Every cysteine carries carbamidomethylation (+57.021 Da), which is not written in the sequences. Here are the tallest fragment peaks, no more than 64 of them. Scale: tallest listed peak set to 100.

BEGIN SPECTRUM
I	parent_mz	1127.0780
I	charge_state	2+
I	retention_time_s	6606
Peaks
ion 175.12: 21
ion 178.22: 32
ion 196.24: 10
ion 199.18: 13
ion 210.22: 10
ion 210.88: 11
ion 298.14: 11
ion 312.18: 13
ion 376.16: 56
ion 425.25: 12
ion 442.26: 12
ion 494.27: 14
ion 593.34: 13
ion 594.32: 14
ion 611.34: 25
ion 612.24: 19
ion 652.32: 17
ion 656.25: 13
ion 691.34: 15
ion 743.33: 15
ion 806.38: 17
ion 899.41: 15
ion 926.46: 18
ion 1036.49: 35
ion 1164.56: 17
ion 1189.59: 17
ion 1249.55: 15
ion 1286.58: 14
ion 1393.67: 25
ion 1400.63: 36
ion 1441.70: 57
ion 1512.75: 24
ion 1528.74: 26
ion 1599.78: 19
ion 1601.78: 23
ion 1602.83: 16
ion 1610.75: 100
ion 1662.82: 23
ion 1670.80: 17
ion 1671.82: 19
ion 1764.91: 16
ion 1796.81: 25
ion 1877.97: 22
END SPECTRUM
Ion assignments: 376.16 y3 +HGY, 652.32 y5 +YL, 1441.70 y12, 1528.74 y13 +S, 1599.78 y14 +A, 1670.80 y15 +A, 1764.91 b17, 1877.97 b18 +L, 199.18 a2, 691.34 int PEHIDV, 1671.82 y15 13C
Suggested sequence: ILGEGIAASPEHIDVVYLHGY, 90%
Modifications: none
Elemental formula: C104H157N25O31
Share of listed intensity explained: 29%
Cleavages seen: 7 of 20
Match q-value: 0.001
Source protein: Peroxisomal bifunctional enzyme (EHHADH, Q08426)
Species: Homo sapiens
Observed mass: 2252.141 Da
Cleavage: one end was not made by the enzyme

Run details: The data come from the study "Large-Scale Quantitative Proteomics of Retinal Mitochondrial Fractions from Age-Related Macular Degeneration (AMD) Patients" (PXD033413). The biological source of the sample is Homo sapiens. The sample: material: retinal pigment epithelium, organelle-enriched fraction; clinical group: early AMD (Minnesota Grading System stage 2). Proteins were subjected to digestion with trypsin. Recorded on Orbitrap Fusion Lumos.